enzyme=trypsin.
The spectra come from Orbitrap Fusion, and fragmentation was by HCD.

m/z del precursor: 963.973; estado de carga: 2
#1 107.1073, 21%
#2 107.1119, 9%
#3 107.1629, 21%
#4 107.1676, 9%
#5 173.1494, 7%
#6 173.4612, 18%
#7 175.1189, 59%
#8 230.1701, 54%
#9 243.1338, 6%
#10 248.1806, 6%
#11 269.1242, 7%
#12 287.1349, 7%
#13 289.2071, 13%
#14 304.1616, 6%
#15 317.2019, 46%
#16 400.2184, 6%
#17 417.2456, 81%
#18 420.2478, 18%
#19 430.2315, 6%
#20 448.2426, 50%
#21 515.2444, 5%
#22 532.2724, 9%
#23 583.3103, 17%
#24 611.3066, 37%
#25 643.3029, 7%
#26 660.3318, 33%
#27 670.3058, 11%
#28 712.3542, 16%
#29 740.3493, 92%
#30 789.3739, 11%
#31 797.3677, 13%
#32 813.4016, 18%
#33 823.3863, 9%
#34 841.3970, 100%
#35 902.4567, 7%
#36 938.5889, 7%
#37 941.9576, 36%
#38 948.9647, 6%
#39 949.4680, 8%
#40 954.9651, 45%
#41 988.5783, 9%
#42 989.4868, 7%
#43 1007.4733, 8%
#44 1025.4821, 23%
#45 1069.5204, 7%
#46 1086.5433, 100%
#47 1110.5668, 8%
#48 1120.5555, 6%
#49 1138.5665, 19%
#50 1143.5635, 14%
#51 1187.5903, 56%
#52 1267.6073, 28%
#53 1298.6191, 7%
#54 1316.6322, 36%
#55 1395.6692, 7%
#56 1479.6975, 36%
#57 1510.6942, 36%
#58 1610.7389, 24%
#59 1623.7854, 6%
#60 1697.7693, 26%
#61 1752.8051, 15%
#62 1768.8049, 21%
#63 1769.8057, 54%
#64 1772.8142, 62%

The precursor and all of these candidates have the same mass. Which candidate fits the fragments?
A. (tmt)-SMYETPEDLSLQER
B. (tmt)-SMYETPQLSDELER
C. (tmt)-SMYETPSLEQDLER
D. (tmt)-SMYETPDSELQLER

The peptide is (tmt)-SMYETPSLEQDLER (C). How many b and y ions match? 15 for A, 17 for B, 25 for C and 17 for D.

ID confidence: almost certain, 99%
Peaks accounted for:
- y1+, 175.1189
- y2+, 304.1616
- y3+, 417.2456
- y4+, 532.2724
- y5+, 660.3318
- y6+, 789.3739
- y7+, 902.4567
- y8+, 989.4868
- y9+, 1086.5433
- y10+, 1187.5903
- y11+, 1316.6322
- y12+, 1479.6975
- y13+, 1610.7389
- b1+, 317.2019
- b2+, 448.2426
- b3+, 611.3066
- b4+, 740.3493
- b5+, 841.3970
- b7+, 1025.4821
- b8+, 1138.5665
- b9+, 1267.6073
- b10+, 1395.6692
- b11+, 1510.6942
- b12+, 1623.7854
- b13+, 1752.8051
- y2-NH3+, 287.1349
- y3-NH3+, 400.2184
- y4-NH3+, 515.2444
- y5-NH3+, 643.3029
- y9-NH3+, 1069.5204
- y11-H2O+, 1298.6191
- b2-H2O+, 430.2315
- b5-H2O+, 823.3863
- b7-H2O+, 1007.4733
- b8-H2O+, 1120.5555
- a1+, 289.2071
- a2+, 420.2478
- a3+, 583.3103
- a4+, 712.3542
- a5+, 813.4016
- a8+, 1110.5668
- parent-H2O++, 954.9651
- LE internal, 243.1338
- PSLEQD internal, 670.3058
- whole tag, 230.1701